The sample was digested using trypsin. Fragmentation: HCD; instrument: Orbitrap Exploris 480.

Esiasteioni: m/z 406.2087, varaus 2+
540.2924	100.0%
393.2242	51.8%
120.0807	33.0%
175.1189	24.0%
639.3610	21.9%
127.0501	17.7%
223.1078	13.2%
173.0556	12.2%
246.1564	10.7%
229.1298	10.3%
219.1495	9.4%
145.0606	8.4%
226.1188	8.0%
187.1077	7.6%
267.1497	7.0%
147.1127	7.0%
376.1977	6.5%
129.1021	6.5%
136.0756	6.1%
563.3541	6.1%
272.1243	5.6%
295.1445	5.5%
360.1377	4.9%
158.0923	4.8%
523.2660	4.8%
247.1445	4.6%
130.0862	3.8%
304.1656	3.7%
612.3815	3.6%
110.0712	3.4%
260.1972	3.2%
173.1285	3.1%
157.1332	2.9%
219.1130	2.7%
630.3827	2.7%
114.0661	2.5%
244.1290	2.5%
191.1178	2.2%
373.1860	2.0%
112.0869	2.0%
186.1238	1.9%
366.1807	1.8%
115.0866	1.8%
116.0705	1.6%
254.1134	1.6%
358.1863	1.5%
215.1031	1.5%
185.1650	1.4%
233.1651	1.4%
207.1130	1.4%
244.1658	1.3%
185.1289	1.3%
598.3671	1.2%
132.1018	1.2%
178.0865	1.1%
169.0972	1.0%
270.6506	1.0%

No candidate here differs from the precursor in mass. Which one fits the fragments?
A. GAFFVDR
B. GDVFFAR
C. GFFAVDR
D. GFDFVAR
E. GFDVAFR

(B)
Number of matched b and y ions: 1 for A, 8 for B, 2 for C, 3 for D and 3 for E.

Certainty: very likely
What each peak is: 112.0869 (imm R-NH3); 120.0807 (imm F); 145.0606 (a2); 158.0923 (y1-NH3); 173.0556 (b2); 175.1189 (y1); 187.1077 (int DV-CO); 191.1178 (int FA-CO); 215.1031 (int DV); 219.1130 (int FA); 219.1495 (int VF-CO); 229.1298 (y2-NH3); 244.1290 (a3); 246.1564 (y2); 247.1445 (int VF); 254.1134 (b3-H2O); 267.1497 (int FF-CO); 270.6506 (y4^2); 272.1243 (b3); 295.1445 (int FF); 366.1807 (int FFA); 376.1977 (y3-NH3); 393.2242 (y3); 523.2660 (y4-NH3); 540.2924 (y4); 639.3610 (y5)